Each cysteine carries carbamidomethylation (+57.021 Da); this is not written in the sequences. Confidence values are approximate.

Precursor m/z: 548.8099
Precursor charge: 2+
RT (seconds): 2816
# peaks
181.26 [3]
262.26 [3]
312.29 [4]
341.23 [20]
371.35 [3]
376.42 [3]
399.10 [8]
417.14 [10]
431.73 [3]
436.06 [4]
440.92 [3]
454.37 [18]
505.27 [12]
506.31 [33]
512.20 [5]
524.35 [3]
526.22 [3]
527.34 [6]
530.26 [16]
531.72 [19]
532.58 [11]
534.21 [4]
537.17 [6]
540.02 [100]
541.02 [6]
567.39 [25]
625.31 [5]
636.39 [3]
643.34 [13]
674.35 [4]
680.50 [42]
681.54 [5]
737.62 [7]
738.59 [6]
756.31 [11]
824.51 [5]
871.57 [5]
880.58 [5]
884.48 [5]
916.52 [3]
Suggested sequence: TDTVIILCR(+6.02)
Estimated confidence: 0.99
PTMs: a heavy SILAC label on R9
Formula: C40[13C]6H83N13O15S
Precursor mass error: -0.1 ppm
Bonds covered: 6 of 8
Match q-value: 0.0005
Taxon: Mus musculus
Order taken from the database: T1-D2, T3-V4
Ions assigned:
181.26	y1
341.23	y2
399.10	b4-H2O
417.14	b4
440.92	y7^2
454.37	y3
512.20	b5-H2O
530.26	b5
540.02	precursor-H2O^2
567.39	y4
625.31	b6-H2O
643.34	b6
680.50	y5
681.54	y5+i
756.31	b7
880.58	y7
916.52	b8

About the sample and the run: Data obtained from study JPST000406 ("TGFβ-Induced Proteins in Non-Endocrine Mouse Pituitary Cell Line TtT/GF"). Biological source: Mus musculus. The sample: strain: TtT/GF; material: cultured cells; silac mix: vehicle (light) and TGFβ (heavy); fraction: fraction 7. Protease used: trypsin. The instrument in this experiment was LTQ Orbitrap. Low-resolution MS/MS; allow 0.5 m/z on fragment masses.